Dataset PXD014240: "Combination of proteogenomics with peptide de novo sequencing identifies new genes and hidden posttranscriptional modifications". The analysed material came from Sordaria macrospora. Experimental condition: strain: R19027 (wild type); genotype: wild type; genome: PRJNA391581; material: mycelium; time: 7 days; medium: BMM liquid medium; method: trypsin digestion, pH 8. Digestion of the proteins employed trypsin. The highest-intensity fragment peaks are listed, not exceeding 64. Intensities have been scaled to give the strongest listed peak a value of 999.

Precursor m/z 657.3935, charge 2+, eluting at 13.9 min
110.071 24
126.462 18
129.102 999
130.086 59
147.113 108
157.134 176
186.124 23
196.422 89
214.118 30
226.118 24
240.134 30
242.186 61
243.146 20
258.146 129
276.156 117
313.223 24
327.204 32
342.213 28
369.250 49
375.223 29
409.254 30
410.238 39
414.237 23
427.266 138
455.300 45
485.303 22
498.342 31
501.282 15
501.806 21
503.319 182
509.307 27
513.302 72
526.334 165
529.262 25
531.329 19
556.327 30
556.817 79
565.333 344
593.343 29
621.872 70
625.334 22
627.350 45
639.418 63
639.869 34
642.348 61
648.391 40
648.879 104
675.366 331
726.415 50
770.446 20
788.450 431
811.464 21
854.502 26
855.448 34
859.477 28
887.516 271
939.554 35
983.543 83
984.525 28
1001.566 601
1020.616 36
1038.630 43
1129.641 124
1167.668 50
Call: ALKNVLGDKVEK
Reliability: 0.99
Also possible: none in contention
Chemical formula: C58H104N16O18
Calculated monoisotopic mass: 1312.7715 Da
Precursor mass error: +0.8 ppm
Intensity explained: 88%
From protein: Histidine kinase/HSP90-like ATPase domain-containing protein (SMACR_04445, A0A8S8ZWW4)
Residues: 552-563
Taxon: Sordaria macrospora
Neutral mass: 1312.772 Da
Order taken from the database: G7-D8
Assignments:
110.071 24 ?
126.462 18 ?
129.102 999 y1-H2O
130.086 59 y1-NH3
147.113 108 y1
157.134 176 a2
186.124 23 int. NV-CO
196.422 89 ?
214.118 30 int. NV
226.118 24 ?
240.134 30 ?
242.186 61 int. LK
243.146 20 int. KN
258.146 129 y2-H2O
276.156 117 y2
313.223 24 b3
327.204 32 int. NVL
342.213 28 int. KNV
369.250 49 ?
375.223 29 y3
409.254 30 b4-H2O
410.238 39 b4-NH3
414.237 23 int. LGDK
427.266 138 b4
455.300 45 int. LKNV
485.303 22 y4-H2O
498.342 31 a5
501.282 15 y9(2+)
501.806 21 ?
503.319 182 y4
509.307 27 b5-NH3
513.302 72 ?
526.334 165 b5
529.262 25 ?
531.329 19 ?
556.327 30 y10-H2O(2+)
556.817 79 y10-NH3(2+)
565.333 344 y10(2+)
593.343 29 ?
621.872 70 y11(2+)
625.334 22 ?
627.350 45 ?
639.418 63 b6
639.869 34 ?
642.348 61 ?
648.391 40 parent-H2O(2+)
648.879 104 parent-NH3(2+)
675.366 331 y6
726.415 50 ?
770.446 20 y7-H2O
788.450 431 y7
811.464 21 b8
854.502 26 ?
855.448 34 ?
859.477 28 ?
887.516 271 y8
939.554 35 b9
983.543 83 y9-H2O
984.525 28 y9-NH3
1001.566 601 y9
1020.616 36 b10-H2O
1038.630 43 b10
1129.641 124 y10
1167.668 50 b11